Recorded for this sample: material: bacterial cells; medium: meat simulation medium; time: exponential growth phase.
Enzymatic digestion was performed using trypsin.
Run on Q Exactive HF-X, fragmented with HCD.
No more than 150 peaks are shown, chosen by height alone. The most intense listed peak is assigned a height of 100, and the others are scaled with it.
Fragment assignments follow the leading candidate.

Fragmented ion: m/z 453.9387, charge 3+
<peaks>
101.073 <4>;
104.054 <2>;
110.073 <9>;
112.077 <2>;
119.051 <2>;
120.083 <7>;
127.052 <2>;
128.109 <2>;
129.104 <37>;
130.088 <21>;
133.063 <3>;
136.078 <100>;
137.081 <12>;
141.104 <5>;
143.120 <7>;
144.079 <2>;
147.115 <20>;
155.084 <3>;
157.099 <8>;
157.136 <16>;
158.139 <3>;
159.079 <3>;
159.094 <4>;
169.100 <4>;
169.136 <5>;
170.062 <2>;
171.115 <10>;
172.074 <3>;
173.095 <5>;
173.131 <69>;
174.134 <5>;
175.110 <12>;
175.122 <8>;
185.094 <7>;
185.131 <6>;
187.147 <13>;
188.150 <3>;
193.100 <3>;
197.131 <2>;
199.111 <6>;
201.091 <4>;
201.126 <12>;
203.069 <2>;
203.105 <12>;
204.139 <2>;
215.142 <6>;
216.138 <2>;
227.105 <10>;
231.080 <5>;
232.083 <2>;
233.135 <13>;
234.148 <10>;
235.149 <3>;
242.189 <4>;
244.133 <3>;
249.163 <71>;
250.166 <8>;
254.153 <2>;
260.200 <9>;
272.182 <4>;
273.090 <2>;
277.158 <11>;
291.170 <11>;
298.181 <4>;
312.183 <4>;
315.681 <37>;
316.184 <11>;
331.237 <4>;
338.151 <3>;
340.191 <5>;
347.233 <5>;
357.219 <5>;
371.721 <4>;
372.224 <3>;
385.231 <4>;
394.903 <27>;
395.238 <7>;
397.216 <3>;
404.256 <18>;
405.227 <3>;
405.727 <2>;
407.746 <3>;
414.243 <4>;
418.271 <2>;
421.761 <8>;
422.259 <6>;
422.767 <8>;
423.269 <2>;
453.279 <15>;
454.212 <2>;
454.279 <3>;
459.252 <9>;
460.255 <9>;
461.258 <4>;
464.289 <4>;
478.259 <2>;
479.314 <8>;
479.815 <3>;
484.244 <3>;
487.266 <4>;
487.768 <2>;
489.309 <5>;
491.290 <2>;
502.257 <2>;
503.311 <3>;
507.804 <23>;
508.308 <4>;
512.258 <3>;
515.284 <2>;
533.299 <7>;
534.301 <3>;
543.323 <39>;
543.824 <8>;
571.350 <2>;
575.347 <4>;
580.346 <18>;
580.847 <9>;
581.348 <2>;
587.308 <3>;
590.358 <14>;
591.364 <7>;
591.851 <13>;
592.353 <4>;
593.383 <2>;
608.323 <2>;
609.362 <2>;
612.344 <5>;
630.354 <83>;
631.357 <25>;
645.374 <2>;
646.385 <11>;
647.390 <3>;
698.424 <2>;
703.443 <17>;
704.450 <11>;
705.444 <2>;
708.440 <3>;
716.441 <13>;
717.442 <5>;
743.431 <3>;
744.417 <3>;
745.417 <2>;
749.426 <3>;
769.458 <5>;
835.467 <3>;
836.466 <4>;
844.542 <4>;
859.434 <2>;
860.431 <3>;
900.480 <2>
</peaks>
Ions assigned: {"147.115": "y1", "260.200": "y2", "331.237": "y3", "716.441": "y7", "844.542": "y8", "422.767": "y8++", "479.314": "y9++", "580.346": "y11++", "201.126": "b2", "515.284": "b10++", "129.104": "y1-H2O", "130.088": "y1-NH3", "242.189": "y2-H2O", "698.424": "y7-H2O", "173.131": "a2", "101.073": "imm(Q)", "174.134": "a2 isotope", "423.269": "y8++ isotope", "479.815": "y9++ isotope", "580.847": "y11++ isotope", "581.348": "y11++ 2nd isotope", "717.442": "y7 isotope"}
Peptide call: SLSDLKGQTVALK, 99%
Modified residues: none
Chemical formula: C59H106N16O20
Calculated mass: 1358.7769 Da
Mass error: +12.7 ppm
Bonds covered: 7 of 12
Precursor neutral mass: 1358.794 Da
Residues whose order the peaks leave open: S1-L2, S3-D4, G7-V10
Further peaks fit a co-eluting peptide: TTLTAAISK (2+, m/z 453.28): b2 203.105, y2 234.148, y3 347.233, y4 418.271, y5 489.309, y6 590.358, y7 703.443